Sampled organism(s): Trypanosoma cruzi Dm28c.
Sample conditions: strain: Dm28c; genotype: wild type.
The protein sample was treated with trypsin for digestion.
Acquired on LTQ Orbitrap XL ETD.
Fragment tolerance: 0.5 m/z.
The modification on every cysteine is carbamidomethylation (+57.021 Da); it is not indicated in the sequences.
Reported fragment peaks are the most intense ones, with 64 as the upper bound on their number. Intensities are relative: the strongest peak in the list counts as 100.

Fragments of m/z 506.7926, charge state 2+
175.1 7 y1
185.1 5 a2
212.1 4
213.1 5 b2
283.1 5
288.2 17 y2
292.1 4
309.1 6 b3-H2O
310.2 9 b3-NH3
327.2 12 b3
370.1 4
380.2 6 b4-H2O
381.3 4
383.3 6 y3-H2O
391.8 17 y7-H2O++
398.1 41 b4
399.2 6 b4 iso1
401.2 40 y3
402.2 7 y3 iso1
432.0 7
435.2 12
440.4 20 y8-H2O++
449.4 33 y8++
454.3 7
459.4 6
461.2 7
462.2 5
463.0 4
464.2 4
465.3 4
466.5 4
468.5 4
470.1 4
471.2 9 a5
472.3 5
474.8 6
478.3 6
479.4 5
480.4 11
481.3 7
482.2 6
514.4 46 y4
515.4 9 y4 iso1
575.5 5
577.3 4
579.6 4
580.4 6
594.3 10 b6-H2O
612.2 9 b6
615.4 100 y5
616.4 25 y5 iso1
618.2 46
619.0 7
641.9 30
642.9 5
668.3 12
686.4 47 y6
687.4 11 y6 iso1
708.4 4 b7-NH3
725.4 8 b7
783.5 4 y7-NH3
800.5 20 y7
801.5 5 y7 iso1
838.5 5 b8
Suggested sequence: DPNATLLLR
Certainty: 0.99
PTMs: none
Chemical formula: C44H77N13O14
Calculated mass: 1011.5713 Da
Error: -0.6 ppm
Bonds covered: 8 of 8
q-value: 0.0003
Protein match: Putative calcium channel protein (TCDM_04066, V5BM96)
Location: 167-175
Protein's organism: Trypanosoma cruzi
Neutral mass: 1011.571 Da
Residues whose order the peaks leave open: none